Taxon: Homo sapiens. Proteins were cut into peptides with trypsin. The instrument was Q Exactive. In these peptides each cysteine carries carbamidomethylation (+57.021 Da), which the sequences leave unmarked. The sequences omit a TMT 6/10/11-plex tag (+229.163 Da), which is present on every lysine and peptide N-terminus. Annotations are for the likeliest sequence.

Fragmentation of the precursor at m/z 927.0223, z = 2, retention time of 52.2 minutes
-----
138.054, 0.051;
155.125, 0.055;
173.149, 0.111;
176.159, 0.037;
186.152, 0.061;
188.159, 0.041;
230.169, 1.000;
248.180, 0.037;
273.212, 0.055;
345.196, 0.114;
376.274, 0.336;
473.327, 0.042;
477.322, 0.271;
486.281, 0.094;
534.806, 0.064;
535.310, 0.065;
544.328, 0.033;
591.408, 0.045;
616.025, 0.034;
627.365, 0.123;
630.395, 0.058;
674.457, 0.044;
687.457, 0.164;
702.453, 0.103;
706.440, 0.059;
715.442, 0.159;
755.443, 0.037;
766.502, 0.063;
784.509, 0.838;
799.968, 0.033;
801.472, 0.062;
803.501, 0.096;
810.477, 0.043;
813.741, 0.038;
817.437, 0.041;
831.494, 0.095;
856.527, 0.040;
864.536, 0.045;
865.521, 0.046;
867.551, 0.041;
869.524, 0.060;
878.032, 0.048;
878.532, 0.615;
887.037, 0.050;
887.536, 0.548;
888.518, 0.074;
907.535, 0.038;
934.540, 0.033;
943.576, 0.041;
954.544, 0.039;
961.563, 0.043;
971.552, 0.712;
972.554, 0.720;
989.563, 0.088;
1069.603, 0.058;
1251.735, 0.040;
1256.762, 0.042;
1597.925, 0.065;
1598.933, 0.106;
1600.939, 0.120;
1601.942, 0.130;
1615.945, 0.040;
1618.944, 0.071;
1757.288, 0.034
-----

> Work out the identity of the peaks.
mz,ion
230.169,intact tag
784.509,y5
972.554,b5-H3PO4 isotope
971.552,b5-H3PO4
376.274,y1
477.322,y2
687.457,y4
345.196,b1
702.453,b2
803.501,a3
831.494,b3
486.281,b5-H3PO4^2+
888.518,b4
535.310,b6-H3PO4^2+ isotope
534.806,b6-H3PO4^2+
766.502,y5-H2O
878.032,parent-H3PO4^2+
674.457,a2
867.551,y6-H3PO4
544.328,internal KEG

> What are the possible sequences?
1. DKEGT(ph)PPLTK: very high

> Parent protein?
Histone-lysine N-methyltransferase 2A (KMT2A, Q03164), residues 333 to 342.

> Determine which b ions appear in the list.
b1, b2, b3 and b4.

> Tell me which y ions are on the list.
y1, y2, y4 and y5.